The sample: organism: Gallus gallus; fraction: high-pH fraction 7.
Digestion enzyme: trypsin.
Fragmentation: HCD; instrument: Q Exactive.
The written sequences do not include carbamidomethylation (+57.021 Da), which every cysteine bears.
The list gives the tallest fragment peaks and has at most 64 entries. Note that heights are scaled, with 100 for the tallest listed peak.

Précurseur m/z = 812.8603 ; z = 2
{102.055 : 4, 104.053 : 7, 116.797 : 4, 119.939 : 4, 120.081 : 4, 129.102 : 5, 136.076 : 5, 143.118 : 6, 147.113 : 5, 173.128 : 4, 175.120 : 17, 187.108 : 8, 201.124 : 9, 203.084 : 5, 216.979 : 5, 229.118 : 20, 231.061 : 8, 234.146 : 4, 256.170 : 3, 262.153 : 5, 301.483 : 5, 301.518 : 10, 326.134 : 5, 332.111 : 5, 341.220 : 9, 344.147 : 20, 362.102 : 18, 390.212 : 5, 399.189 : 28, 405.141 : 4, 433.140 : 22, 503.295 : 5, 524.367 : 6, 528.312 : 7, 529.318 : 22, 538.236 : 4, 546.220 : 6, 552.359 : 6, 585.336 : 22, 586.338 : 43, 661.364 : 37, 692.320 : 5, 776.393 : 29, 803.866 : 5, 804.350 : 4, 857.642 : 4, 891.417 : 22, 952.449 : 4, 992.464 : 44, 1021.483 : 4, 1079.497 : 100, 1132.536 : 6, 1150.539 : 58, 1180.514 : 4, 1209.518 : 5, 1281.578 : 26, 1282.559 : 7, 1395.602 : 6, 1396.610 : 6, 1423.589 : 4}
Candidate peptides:
1. LN(+0.98)DMASTDDGTLQSR (probable)
Calculated monoisotopic mass: 1623.7046 Da
Error: +0.9 ppm
Share of listed intensity explained: 70%
Backbone bonds with an ion: 12 of 14
Observed mass: 1623.706 Da
Explained peaks:
y1+	175.120
y2+	262.153
y3+	390.212
y4+	503.295
y6+	661.364
y7+	776.393
y8+	891.417
y9+	992.464
y10+	1079.497
y11+	1150.539
y12+	1281.578
y13+	1396.610
b2+	229.118
b3+	344.147
b5+	546.220
y5-H2O+	586.338
y11-H2O+	1132.536
b3-H2O+	326.134
a2+	201.124
precursor-H2O++	803.866
precursor-NH3++	804.350
int(MA)	203.084
int(N(+0.98)D)	231.061
int(TDD)	332.111
int(N(+0.98)DM)	362.102
int(N(+0.98)DMA)	433.140
immonium M	104.053